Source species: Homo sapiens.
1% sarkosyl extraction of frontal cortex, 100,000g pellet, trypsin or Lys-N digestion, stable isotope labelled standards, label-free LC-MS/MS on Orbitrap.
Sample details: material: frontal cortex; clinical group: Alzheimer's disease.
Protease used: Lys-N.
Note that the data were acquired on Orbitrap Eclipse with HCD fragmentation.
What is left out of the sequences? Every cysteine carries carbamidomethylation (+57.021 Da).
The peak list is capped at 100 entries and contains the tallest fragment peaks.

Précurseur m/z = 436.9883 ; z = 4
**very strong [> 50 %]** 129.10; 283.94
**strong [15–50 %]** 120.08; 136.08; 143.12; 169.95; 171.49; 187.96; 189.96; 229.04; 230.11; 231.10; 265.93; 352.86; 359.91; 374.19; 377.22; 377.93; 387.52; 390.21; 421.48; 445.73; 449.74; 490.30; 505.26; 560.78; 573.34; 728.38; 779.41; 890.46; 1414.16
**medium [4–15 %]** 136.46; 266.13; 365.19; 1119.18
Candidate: KTFITQQGIKSQHQT [0.90]
Precursor mass error: -1.5 ppm | Share of listed intensity explained: 25% | Bonds covered: 4 of 14 | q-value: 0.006 | Measured neutral mass: 1743.924 Da | Residues the ladder does not order: K1-F3, T5-Q7, G8-K10, S11-T15
Peak identities:
* 120.08 = immonium F
* 230.11 = y2-H2O
* 231.10 = y2-NH3
* 377.22 = b3
* 449.74 = y8^2
* 490.30 = b4
* 505.26 = y9-NH3^2
* 573.34 = b10^2